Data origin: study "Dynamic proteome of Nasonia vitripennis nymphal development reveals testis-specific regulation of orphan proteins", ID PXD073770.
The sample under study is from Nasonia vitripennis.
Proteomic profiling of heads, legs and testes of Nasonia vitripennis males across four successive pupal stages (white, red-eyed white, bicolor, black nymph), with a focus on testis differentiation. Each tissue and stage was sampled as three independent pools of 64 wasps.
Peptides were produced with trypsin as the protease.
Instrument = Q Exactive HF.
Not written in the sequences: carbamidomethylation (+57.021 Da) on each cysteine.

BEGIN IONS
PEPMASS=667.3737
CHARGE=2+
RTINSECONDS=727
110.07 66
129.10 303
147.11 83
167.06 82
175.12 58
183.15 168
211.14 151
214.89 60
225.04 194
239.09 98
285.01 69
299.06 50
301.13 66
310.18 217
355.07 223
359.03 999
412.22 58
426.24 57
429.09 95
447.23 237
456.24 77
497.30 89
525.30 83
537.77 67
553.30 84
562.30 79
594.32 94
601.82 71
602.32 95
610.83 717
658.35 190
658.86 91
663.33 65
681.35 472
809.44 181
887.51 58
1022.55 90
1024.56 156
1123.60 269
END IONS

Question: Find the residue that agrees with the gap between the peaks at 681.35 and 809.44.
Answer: Delta = 128.09; match: lysine (K) (residue mass 128.09).

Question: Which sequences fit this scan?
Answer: LPTNVKPHHYK (very high, 99%)

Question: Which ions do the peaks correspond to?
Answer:
610.83,y10++
681.35,y5
129.10,y1-H2O
1123.60,y9
447.23,y3
310.18,y2
809.44,y6
183.15,a2
1024.56,b9
211.14,b2
602.32,y10-NH3++
594.32,b10++
658.86,precursor-NH3++
1022.55,y8
497.30,a5
553.30,y9-H2O++
147.11,y1
525.30,b5
562.30,y9++
601.82,y10-H2O++
301.13,internal-HY
110.07,H immonium
887.51,b8
412.22,internal-PTNV
426.24,b4

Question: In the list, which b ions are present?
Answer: b2, b4, b5, b8, b9 and b10.

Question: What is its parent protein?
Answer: Aminopeptidase (A0A7M7H8G4), residues 131 to 141; the same sequence is also encoded elsewhere (other genes: 1).

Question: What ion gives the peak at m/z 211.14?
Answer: Ion: b2. m/z: 211.14. Corresponds to the first 2 residues (LP), charge 1+.

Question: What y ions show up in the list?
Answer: y1, y2, y3, y5, y6, y8, y9 and y10.